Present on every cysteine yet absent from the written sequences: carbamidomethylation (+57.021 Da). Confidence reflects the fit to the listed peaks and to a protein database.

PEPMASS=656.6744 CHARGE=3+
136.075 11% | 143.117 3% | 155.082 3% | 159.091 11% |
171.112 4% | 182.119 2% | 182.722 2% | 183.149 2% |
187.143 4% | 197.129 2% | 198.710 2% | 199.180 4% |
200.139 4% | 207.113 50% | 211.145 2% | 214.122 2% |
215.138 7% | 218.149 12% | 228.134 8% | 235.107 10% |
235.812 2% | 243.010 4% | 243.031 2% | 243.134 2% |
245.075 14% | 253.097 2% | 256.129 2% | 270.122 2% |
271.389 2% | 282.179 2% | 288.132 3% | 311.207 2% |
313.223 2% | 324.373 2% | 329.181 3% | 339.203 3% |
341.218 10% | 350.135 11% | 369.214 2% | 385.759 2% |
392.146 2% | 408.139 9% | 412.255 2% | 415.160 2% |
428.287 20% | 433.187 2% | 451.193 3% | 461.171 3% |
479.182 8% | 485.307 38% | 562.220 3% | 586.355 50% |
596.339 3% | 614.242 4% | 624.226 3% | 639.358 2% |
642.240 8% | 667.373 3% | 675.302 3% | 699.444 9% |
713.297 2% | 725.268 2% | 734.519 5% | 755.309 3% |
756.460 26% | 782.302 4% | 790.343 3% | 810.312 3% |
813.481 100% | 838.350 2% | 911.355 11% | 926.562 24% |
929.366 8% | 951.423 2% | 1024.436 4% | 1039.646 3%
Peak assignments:
136.075 → immonium Y
143.117 → internal IG-CO
155.082 → internal GP
159.091 → immonium W
171.112 → internal IG
183.149 → internal PI-CO
187.143 → internal TL-CO
197.129 → internal TL-H2O
200.139 → y2-H2O
207.113 → a2
211.145 → internal PI
215.138 → internal TL
218.149 → y2
228.134 → internal IGG
235.107 → b2
245.075 → internal DE
256.129 → internal TGP
270.122 → internal WT-H2O
282.179 → internal PIA
288.132 → internal WT
313.223 → y3-H2O
329.181 → internal GGIT
339.203 → internal GPIA
341.218 → y7-H2O 2+
350.135 → b3
369.214 → internal ITGP
392.146 → internal FDE
408.139 → internal DEY
428.287 → y4
461.171 → b4-H2O
485.307 → y5
586.355 → y6
614.242 → a5
624.226 → b5-H2O
642.240 → b5
699.444 → y7
756.460 → y8
810.312 → b6-H2O
813.481 → y9
911.355 → b7-H2O
926.562 → y10
929.366 → b7
1024.436 → b8-H2O
1039.646 → y11
First choice: SFDEYWTLIGGITGPIAK, 0.99
Elemental formula: C93H138N20O27; Calculated mass: 1967.0040 Da; Precursor error: -1.3 ppm; Cleavages seen: 12 of 17; From protein: Protein S100-A16 (S100A16, Q96FQ6); Position in protein: 75-92; Taxon: Homo sapiens; Observed mass: 1967.001 Da

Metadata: The sample originates from Homo sapiens. Lysis, acetone precipitation, two-step trypsin digestion, high-pH fractionation into 8 fractions, nano-LC (3 h gradient, C18) on an Orbitrap mass spectrometer, MaxQuant SILAC quantification. Sample conditions: run type: fraction series; material: primary fibroblasts, quiescent; genotype: mixed 1:1: Atg5 knockout and wild type with vector; method: SILAC 13C6 Arg/Lys heavy (wild type) vs light (Atg5-/-), high-pH fractionation, Q Exactive; silac mix: heavy wild type plus vector, light Atg5-/-; fraction: fraction 7. Frag. method: HCD.